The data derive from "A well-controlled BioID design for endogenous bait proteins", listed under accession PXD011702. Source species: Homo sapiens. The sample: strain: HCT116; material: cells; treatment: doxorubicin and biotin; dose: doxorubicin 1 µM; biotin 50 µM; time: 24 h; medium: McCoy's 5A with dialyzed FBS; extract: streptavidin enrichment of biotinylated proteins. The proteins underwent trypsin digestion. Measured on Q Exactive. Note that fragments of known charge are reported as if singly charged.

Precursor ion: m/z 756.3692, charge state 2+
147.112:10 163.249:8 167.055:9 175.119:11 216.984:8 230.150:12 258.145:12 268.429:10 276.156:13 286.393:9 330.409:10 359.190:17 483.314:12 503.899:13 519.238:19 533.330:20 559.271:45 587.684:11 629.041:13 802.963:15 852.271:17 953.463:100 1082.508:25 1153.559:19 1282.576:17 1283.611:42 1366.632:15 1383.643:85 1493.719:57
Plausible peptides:
1. KTEAEPTHVNEEK (confidence 0.99)
Modified residues: none; Error: -1.7 ppm; Matched intensity: 59%; Protein match: A-kinase anchor protein 12 (AKAP12, Q02952); Position in protein: 1345-1357; Species: Homo sapiens; Observed mass: 1510.724 Da
Fragment ions:
  147.112 y(1)
  276.156 y(2)
  519.238 y(4)
  953.463 y(8)
  1082.508 y(9)
  1153.559 y(10)
  1282.576 y(11)
  1383.643 y(12)
  230.150 b(2)
  359.190 b(3)
  559.271 b(5)
  258.145 y(2)-18
  1366.632 y(12)-17